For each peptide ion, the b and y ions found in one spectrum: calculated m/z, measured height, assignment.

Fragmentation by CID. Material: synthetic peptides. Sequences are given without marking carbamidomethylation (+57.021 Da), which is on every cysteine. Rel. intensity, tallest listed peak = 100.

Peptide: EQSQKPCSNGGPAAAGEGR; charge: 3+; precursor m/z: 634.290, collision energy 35
<peaks>
* <peak mz="232.140" i="11"/> y2
* <peak mz="245.124" i="1"/> y5^2
* <peak mz="258.108" i="6"/> b2
* <peak mz="280.643" i="2"/> y6^2
* <peak mz="301.151" i="1"/> b5^2
* <peak mz="316.162" i="1"/> y7^2
* <peak mz="345.140" i="2"/> b3
* <peak mz="349.677" i="1"/> b6^2
* <peak mz="361.183" i="4"/> y3
* <peak mz="364.688" i="55"/> y8^2
* <peak mz="393.199" i="8"/> y9^2
* <peak mz="418.204" i="79"/> y4
* <peak mz="421.709" i="4"/> y10^2
* <peak mz="429.692" i="1"/> b7^2
* <peak mz="473.199" i="2"/> b4
* <peak mz="473.208" i="2"/> b8^2
* <peak mz="478.731" i="7"/> y11^2
* <peak mz="489.242" i="100"/> y5
* <peak mz="522.247" i="12"/> y12^2
* <peak mz="530.230" i="5"/> b9^2
* <peak mz="558.741" i="2"/> b10^2
* <peak mz="560.279" i="62"/> y6
* <peak mz="587.251" i="12"/> b11^2
* <peak mz="601.294" i="6"/> b5
* <peak mz="602.262" i="46"/> y13^2
* <peak mz="631.316" i="2"/> y7
* <peak mz="650.789" i="46"/> y14^2
* <peak mz="671.296" i="3"/> b13^2
* <peak mz="698.347" i="53"/> b6
* <peak mz="706.815" i="11"/> b14^2
* <peak mz="714.836" i="42"/> y15^2
* <peak mz="728.369" i="81"/> y8
* <peak mz="742.333" i="4"/> b15^2
* <peak mz="770.844" i="10"/> b16^2
* <peak mz="778.865" i="11"/> y16^2
* <peak mz="785.390" i="12"/> y9
* <peak mz="822.381" i="74"/> y17^2
* <peak mz="835.365" i="2"/> b17^2
* <peak mz="842.411" i="22"/> y10
* <peak mz="858.377" i="2"/> b7
* <peak mz="863.876" i="1"/> b18^2
* <peak mz="886.411" i="1"/> y18^2
* <peak mz="945.409" i="1"/> b8
* <peak mz="956.454" i="3"/> y11
* <peak mz="1043.486" i="1"/> y12
* <peak mz="1059.452" i="1"/> b9
* <peak mz="1116.474" i="1"/> b10
* <peak mz="1173.495" i="8"/> b11
* <peak mz="1203.517" i="1"/> y13
</peaks>

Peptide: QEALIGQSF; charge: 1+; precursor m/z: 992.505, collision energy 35
<peaks>
* <peak mz="329.146" i="14"/> b3
* <peak mz="381.177" i="15"/> y3
* <peak mz="438.198" i="12"/> y4
* <peak mz="442.230" i="39"/> b4
* <peak mz="551.282" i="80"/> y5
* <peak mz="555.314" i="87"/> b5
* <peak mz="612.335" i="25"/> b6
* <peak mz="664.366" i="57"/> y6
* <peak mz="735.404" i="49"/> y7
* <peak mz="740.394" i="100"/> b7
* <peak mz="827.426" i="87"/> b8
* <peak mz="864.446" i="3"/> y8
</peaks>

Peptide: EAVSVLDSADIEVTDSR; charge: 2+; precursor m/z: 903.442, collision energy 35
<peaks>
* <peak mz="262.151" i="11"/> y2
* <peak mz="300.155" i="3"/> b3
* <peak mz="377.178" i="10"/> y3
* <peak mz="387.187" i="5"/> b4
* <peak mz="478.226" i="42"/> y4
* <peak mz="486.256" i="13"/> b5
* <peak mz="503.246" i="1"/> y9^2
* <peak mz="546.762" i="2"/> y10^2
* <peak mz="577.294" i="42"/> y5
* <peak mz="599.340" i="16"/> b6
* <peak mz="604.276" i="1"/> y11^2
* <peak mz="660.818" i="3"/> y12^2
* <peak mz="706.337" i="92"/> y6
* <peak mz="710.352" i="2"/> y13^2
* <peak mz="714.367" i="17"/> b7
* <peak mz="753.868" i="6"/> y14^2
* <peak mz="801.399" i="16"/> b8
* <peak mz="803.402" i="20"/> y15^2
* <peak mz="819.421" i="24"/> y7
* <peak mz="872.436" i="27"/> b9
* <peak mz="934.448" i="65"/> y8
* <peak mz="987.463" i="17"/> b10
* <peak mz="1005.485" i="38"/> y9
* <peak mz="1092.517" i="55"/> y10
* <peak mz="1100.547" i="43"/> b11
* <peak mz="1207.544" i="96"/> y11
* <peak mz="1229.590" i="16"/> b12
* <peak mz="1320.628" i="100"/> y12
* <peak mz="1328.658" i="22"/> b13
* <peak mz="1419.696" i="9"/> y13
* <peak mz="1429.706" i="7"/> b14
* <peak mz="1506.728" i="16"/> y14
* <peak mz="1544.733" i="7"/> b15
* <peak mz="1605.797" i="1"/> y15
* <peak mz="1631.765" i="4"/> b16
</peaks>

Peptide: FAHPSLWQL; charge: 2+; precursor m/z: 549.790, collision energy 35
<peaks>
* <peak mz="219.113" i="4"/> b2
* <peak mz="227.116" i="1"/> b4^2
* <peak mz="260.160" i="5"/> y2
* <peak mz="327.174" i="1"/> b6^2
* <peak mz="356.172" i="7"/> b3
* <peak mz="420.214" i="5"/> b7^2
* <peak mz="440.737" i="9"/> y7^2
* <peak mz="446.240" i="7"/> y3
* <peak mz="453.224" i="2"/> b4
* <peak mz="476.256" i="20"/> y8^2
* <peak mz="484.243" i="100"/> b8^2
* <peak mz="540.257" i="64"/> b5
* <peak mz="559.324" i="8"/> y4
* <peak mz="646.356" i="1"/> y5
* <peak mz="653.341" i="14"/> b6
* <peak mz="743.409" i="8"/> y6
* <peak mz="839.420" i="10"/> b7
* <peak mz="880.468" i="3"/> y7
* <peak mz="951.505" i="3"/> y8
* <peak mz="967.478" i="10"/> b8
</peaks>

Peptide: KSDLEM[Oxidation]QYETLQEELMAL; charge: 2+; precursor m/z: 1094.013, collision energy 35
<peaks>
* <peak mz="331.161" i="1"/> b3
* <peak mz="334.180" i="1"/> y3
* <peak mz="444.245" i="2"/> b4
* <peak mz="447.264" i="1"/> y4
* <peak mz="573.288" i="5"/> b5
* <peak mz="576.306" i="2"/> y5
* <peak mz="621.271" i="1"/> b10^2
* <peak mz="677.813" i="1"/> b11^2
* <peak mz="705.349" i="3"/> y6
* <peak mz="720.323" i="8"/> b6
* <peak mz="741.843" i="5"/> b12^2
* <peak mz="806.364" i="6"/> b13^2
* <peak mz="833.407" i="10"/> y7
* <peak mz="848.382" i="11"/> b7
* <peak mz="870.885" i="19"/> b14^2
* <peak mz="927.427" i="42"/> b15^2
* <peak mz="946.491" i="13"/> y8
* <peak mz="992.948" i="57"/> b16^2
* <peak mz="1011.445" i="18"/> b8
* <peak mz="1028.466" i="100"/> b17^2
* <peak mz="1047.539" i="5"/> y9
* <peak mz="1140.488" i="17"/> b9
* <peak mz="1176.582" i="3"/> y10
* <peak mz="1241.535" i="7"/> b10
* <peak mz="1339.645" i="3"/> y11
* <peak mz="1354.620" i="27"/> b11
* <peak mz="1467.704" i="3"/> y12
* <peak mz="1482.678" i="10"/> b12
* <peak mz="1611.721" i="7"/> b13
* <peak mz="1614.739" i="2"/> y13
* <peak mz="1740.763" i="5"/> b14
* <peak mz="1743.782" i="1"/> y14
* <peak mz="1853.847" i="5"/> b15
* <peak mz="1856.866" i="3"/> y15
* <peak mz="1971.893" i="1"/> y16
* <peak mz="1984.888" i="1"/> b16
</peaks>

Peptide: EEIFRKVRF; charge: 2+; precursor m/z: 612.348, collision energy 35
<peaks>
* <peak mz="259.092" i="5"/> b2
* <peak mz="275.179" i="1"/> y4^2
* <peak mz="322.187" i="5"/> y2
* <peak mz="338.177" i="1"/> b5^2
* <peak mz="353.230" i="4"/> y5^2
* <peak mz="372.177" i="3"/> b3
* <peak mz="402.224" i="2"/> b6^2
* <peak mz="421.256" i="7"/> y3
* <peak mz="426.764" i="8"/> y6^2
* <peak mz="483.306" i="94"/> y7^2
* <peak mz="519.245" i="1"/> b4
* <peak mz="529.809" i="100"/> b8^2
* <peak mz="547.827" i="75"/> y8^2
* <peak mz="549.351" i="22"/> y4
* <peak mz="675.346" i="7"/> b5
* <peak mz="705.452" i="1"/> y5
* <peak mz="803.441" i="5"/> b6
* <peak mz="852.520" i="1"/> y6
* <peak mz="902.509" i="7"/> b7
* <peak mz="965.604" i="1"/> y7
* <peak mz="1058.611" i="2"/> b8
</peaks>

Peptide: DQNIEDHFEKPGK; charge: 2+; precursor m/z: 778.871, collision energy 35
<peaks>
* <peak mz="244.093" i="13"/> b2
* <peak mz="301.187" i="66"/> y3
* <peak mz="353.200" i="1"/> y6^2
* <peak mz="358.136" i="23"/> b3
* <peak mz="421.730" i="2"/> y7^2
* <peak mz="429.282" i="30"/> y4
* <peak mz="471.220" i="20"/> b4
* <peak mz="479.243" i="1"/> y8^2
* <peak mz="500.212" i="1"/> b8^2
* <peak mz="543.764" i="6"/> y9^2
* <peak mz="558.325" i="12"/> y5
* <peak mz="600.262" i="14"/> b5
* <peak mz="600.306" i="14"/> y10^2
* <peak mz="628.781" i="2"/> b10^2
* <peak mz="657.328" i="44"/> y11^2
* <peak mz="677.307" i="7"/> b11^2
* <peak mz="705.393" i="29"/> y6
* <peak mz="705.818" i="29"/> b12^2
* <peak mz="715.289" i="73"/> b6
* <peak mz="721.357" i="80"/> y12^2
* <peak mz="842.452" i="86"/> y7
* <peak mz="852.348" i="23"/> b7
* <peak mz="957.479" i="30"/> y8
* <peak mz="999.417" i="27"/> b8
* <peak mz="1086.521" i="48"/> y9
* <peak mz="1128.459" i="62"/> b9
* <peak mz="1199.605" i="12"/> y10
* <peak mz="1256.554" i="100"/> b10
* <peak mz="1313.648" i="8"/> y11
* <peak mz="1353.607" i="1"/> b11
* <peak mz="1410.628" i="2"/> b12
</peaks>